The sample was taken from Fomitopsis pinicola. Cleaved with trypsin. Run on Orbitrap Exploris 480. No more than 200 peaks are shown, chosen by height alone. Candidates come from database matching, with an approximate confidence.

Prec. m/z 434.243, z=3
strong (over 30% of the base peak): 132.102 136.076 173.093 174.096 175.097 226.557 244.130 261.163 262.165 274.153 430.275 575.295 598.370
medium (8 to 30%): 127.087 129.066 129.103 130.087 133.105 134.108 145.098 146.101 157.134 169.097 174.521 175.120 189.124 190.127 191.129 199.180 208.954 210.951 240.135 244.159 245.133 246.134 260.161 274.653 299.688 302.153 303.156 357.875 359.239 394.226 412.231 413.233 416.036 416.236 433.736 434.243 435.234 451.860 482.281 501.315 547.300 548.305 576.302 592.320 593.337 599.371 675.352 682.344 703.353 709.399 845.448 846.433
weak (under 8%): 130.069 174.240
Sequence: ARPSYQPAAIAR (confident)
Elemental formula: C57H93N19O16
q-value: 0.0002
From protein: Methyltransferase type 11 domain-containing protein (FOMPIDRAFT_1021214, S8G7U6)
Residues: 23-34
Measured neutral mass: 1299.707 Da
Residues the ladder does not order: A1-S4, I10-A11
Ions assigned: 136.076 is Y immonium | 175.120 is y1 | 240.135 is int PAA | 299.688 is y6 2+ | 359.239 is y3 | 412.231 is b4 | 413.233 is b4 M+1 | 430.275 is y4 | 434.243 is p 3+ | 501.315 is y5 | 547.300 is a5 | 548.305 is a5 M+1 | 575.295 is b5 | 576.302 is b5 M+1 | 598.370 is y6 | 599.371 is y6 M+1 | 703.353 is b6 | 709.399 is y7-NH3